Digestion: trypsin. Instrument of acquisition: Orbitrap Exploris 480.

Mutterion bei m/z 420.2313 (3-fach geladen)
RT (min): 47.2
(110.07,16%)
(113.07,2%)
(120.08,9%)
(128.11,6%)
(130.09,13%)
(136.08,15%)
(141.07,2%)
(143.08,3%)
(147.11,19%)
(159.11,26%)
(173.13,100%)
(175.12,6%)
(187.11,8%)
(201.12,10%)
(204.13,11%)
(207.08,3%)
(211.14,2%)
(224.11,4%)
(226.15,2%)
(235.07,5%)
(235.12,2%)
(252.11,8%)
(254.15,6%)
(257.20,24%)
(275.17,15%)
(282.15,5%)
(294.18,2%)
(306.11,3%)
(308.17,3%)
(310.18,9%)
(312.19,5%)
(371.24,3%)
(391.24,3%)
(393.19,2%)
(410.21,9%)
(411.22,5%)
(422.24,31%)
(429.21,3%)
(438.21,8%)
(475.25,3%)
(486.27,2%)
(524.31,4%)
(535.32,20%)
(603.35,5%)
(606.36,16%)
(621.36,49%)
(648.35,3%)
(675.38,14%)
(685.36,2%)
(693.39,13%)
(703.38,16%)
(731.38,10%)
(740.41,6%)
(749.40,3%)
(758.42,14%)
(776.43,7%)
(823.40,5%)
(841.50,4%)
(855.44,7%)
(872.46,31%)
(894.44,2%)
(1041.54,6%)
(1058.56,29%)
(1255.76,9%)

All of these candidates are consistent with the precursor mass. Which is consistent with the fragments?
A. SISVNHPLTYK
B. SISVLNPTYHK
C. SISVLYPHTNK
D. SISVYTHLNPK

A, SISVNHPLTYK.

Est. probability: 99%
Ion assignments:
* 110.07 = immonium H
* 130.09 = y1-NH3
* 136.08 = immonium Y
* 147.11 = y1
* 159.11 = int(SV-CO)
* 173.13 = a2
* 187.11 = int(SV)
* 201.12 = b2
* 211.14 = int(PL)
* 224.11 = int(NH-CO)
* 235.12 = int(HP)
* 252.11 = int(NH)
* 294.18 = int(PLT-H2O)
* 310.18 = y2
* 312.19 = int(PLT)
* 411.22 = y3
* 438.21 = int(SVNH)
* 475.25 = b9++
* 486.27 = y8++
* 524.31 = y4
* 603.35 = y5-H2O
* 621.36 = y5
* 740.41 = y6-H2O
* 758.42 = y6
* 855.44 = y7-NH3
* 872.46 = y7
* 1041.54 = y9-NH3
* 1058.56 = y9